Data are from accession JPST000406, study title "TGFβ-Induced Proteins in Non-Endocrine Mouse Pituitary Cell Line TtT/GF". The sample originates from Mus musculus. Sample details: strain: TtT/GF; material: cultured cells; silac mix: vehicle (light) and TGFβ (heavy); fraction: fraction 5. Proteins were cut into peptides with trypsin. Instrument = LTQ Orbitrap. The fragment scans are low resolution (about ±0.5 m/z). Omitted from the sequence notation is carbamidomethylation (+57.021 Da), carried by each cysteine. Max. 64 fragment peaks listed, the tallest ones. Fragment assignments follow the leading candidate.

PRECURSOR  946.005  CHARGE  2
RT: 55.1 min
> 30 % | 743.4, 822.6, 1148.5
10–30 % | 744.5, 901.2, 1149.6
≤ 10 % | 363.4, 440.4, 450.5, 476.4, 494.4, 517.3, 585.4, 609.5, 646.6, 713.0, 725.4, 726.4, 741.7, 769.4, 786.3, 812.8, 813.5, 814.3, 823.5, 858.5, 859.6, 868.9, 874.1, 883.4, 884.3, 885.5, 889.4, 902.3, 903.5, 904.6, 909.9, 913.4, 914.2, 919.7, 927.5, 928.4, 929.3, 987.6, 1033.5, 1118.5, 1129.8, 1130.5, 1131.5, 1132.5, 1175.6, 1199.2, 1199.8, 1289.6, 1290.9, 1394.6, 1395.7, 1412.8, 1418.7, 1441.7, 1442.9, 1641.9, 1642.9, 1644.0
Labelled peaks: 743.4 (y7); 1148.5 (b10); 822.6 (y15++); 1149.6 (b10 M+1); 744.5 (y7 M+1); 1641.9 (b15); 1642.9 (b15 M+1); 1131.5 (b10-NH3); 725.4 (y7-H2O); 858.5 (y8); 1289.6 (y12); 494.4 (y9++); 1175.6 (y11); 1130.5 (b10-H2O); 1418.7 (y13); 1441.7 (b13); 859.6 (y8 M+1); 1132.5 (b10-NH3 M+1)
Call: LK[+6.0201]PQENGMEDPPVSLPK[+6.0201]
P(correct): 99%
Explained intensity: 72%
Bond coverage: 9 of 16
Protein: Nucleolar protein 56 (Nop56, Q9D6Z1)
Residues: 484-500
Organism: Mus musculus